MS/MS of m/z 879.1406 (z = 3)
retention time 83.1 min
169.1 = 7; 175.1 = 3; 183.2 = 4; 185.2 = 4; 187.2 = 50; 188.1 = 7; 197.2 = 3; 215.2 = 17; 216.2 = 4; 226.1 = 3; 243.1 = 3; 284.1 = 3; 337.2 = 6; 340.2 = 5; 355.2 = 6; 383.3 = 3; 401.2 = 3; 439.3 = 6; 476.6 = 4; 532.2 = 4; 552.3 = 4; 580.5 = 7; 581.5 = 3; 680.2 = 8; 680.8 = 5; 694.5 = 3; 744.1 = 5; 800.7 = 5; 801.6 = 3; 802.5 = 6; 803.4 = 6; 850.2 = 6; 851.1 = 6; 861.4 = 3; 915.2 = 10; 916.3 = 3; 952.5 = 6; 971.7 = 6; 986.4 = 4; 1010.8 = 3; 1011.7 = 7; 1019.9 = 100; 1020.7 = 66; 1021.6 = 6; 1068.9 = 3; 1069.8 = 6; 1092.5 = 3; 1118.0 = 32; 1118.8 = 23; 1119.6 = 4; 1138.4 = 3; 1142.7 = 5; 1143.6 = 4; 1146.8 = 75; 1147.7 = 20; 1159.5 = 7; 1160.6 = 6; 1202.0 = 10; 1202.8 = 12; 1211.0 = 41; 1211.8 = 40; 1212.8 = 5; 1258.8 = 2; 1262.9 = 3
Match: TLEGPVPLEVIVIDQNDN[+0.9840]RPIFR (confidence 30%) or TLEGPVPLEVIVIDQN[+0.9840]DNRPIFR (confidence 30%) or TLEGPVPLEVIVIDQ[+0.9840]NDNRPIFR (confidence 25%)
Source protein: Cadherin-13 (CDH13, P55290) | Position in protein: 224-246 | Neutral mass: 2634.400 Da
Assigned peaks for the first candidate: 175.1 is y1 | 187.2 is a2 | 197.2 is b2-18 | 215.2 is b2 | 383.3 is b4-18 | 401.2 is b4 | 532.2 is y4 | 694.5 is b7 | 915.2 is y15(2+) | 971.7 is y16(2+) | 1019.9 is y17(2+) | 1069.8 is y18(2+) | 1118.0 is y19(2+) | 1146.8 is y20(2+) | 1202.0 is y21-18(2+) | 1211.0 is y21(2+)

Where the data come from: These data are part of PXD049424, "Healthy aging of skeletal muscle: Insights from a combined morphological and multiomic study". The sample was sourced from Homo sapiens. Sample details: material: skeletal muscle biopsy; clinical group: healthy (no neuromuscular disorder); extract: whole tissue protein lysate, tryptic digest. Digestion: trypsin. Instrument and fragmentation method: Orbitrap Fusion Lumos, HCD. Fragment m/z values are accurate only to about 0.5.